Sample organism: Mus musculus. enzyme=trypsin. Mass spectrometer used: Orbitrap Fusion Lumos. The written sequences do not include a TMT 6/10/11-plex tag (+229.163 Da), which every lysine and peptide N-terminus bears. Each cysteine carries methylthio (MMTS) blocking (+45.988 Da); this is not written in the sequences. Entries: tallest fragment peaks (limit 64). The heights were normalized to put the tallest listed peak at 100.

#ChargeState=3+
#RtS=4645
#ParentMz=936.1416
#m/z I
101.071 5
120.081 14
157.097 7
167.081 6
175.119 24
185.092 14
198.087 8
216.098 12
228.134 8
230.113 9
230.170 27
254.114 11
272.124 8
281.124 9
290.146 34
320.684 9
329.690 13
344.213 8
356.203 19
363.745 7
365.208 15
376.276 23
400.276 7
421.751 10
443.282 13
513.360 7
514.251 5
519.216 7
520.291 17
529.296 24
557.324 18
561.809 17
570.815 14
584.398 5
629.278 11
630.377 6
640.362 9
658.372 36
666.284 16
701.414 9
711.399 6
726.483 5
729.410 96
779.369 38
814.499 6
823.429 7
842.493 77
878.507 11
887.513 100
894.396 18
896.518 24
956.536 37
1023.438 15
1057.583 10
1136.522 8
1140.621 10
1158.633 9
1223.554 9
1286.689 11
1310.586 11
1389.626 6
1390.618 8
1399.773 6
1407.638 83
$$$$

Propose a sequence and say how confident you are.
NVNTALNTTQIPSSIEDIFNDDR 99%

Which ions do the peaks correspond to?
175.119 = y1+; 290.146 = y2+; 519.216 = y4+; 666.284 = y5+; 779.369 = y6+; 894.396 = y7+; 1023.438 = y8+; 1136.522 = y9+; 1223.554 = y10+; 1310.586 = y11+; 1407.638 = y12+; 344.213 = b1+; 443.282 = b2+; 557.324 = b3+; 658.372 = b4+; 729.410 = b5+; 842.493 = b6+; 956.536 = b7+; 1057.583 = b8+; 1158.633 = b9+; 1286.689 = b10+; 1399.773 = b11+; 1389.626 = y12-H2O+; 1390.618 = y12-NH3+; 640.362 = b4-H2O+; 711.399 = b5-H2O+; 1140.621 = b9-H2O+; 630.377 = a4+; 701.414 = a5+; 814.499 = a6+; 157.097 = int. PS-CO; 167.081 = int. PS-H2O; 185.092 = int. PS; 198.087 = int. NT-H2O; 216.098 = int. NT; 228.134 = int. LN; 230.113 = int. TQ; 254.114 = int. PSS-H2O; 272.124 = int. PSS; 514.251 = int. PSSIE; 629.278 = int. PSSIED; 101.071 = immonium Q; 120.081 = immonium F; 230.170 = tag ion

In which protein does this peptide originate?
NEDD8-activating enzyme E1 regulatory subunit (Nae1, Q8VBW6), residues 271 to 293.